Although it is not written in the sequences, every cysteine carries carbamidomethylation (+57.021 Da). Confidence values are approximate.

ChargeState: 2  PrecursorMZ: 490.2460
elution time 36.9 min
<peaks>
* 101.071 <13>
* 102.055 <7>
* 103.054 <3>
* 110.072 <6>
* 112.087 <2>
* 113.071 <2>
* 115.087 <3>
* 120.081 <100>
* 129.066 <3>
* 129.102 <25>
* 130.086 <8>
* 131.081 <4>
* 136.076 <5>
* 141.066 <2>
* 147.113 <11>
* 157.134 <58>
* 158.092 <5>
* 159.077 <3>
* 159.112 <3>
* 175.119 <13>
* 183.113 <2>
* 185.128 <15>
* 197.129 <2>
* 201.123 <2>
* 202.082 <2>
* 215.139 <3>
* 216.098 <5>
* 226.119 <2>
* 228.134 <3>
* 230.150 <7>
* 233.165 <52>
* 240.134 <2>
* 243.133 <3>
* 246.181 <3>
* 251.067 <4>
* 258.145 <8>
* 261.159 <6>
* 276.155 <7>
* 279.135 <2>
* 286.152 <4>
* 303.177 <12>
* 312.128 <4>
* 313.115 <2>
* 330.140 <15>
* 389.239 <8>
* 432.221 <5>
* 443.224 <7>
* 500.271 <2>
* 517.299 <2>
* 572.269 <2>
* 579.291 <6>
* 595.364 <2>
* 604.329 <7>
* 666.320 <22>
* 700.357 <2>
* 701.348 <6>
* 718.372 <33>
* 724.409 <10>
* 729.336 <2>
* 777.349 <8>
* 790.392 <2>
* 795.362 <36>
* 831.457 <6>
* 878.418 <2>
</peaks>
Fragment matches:
175.119,y1+ +R
303.177,y2+ +Q
432.221,y3+ +E
579.291,y4+ +F
666.320,y5+ +S
795.362,y6+ +E
185.128,b2+ +AI
158.092,y1-NH3+
286.152,y2-NH3+
777.349,y6-H2O+
157.134,a2+
215.139,IE-CO internal
243.133,IE internal
101.071,Imm-Q
102.055,Imm-E
112.087,Imm-R-NH3
120.081,Imm-F
Suggested sequence: AIESFEQR (0.99)
Modified residues: none | Formula: C42H66N12O15 | Calculated mass: 978.4771 Da | Error: +0.4 ppm | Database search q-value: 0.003 | Protein: Apple domain-containing protein (D9Q98_008140, A0A9D4TG01) | Residues: 196-203 | Protein's organism: Chlorella vulgaris | Cleavage: one end was not made by the enzyme

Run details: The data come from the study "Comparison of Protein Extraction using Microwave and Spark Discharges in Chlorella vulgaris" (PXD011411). The sample was taken from Chlorella vulgaris. The sample: material: whole cells; treatment: spark discharge; extract: pellet; time: directly processed. Digestion enzyme: trypsin. Spectra were acquired by HCD fragmentation; the instrument was Q Exactive.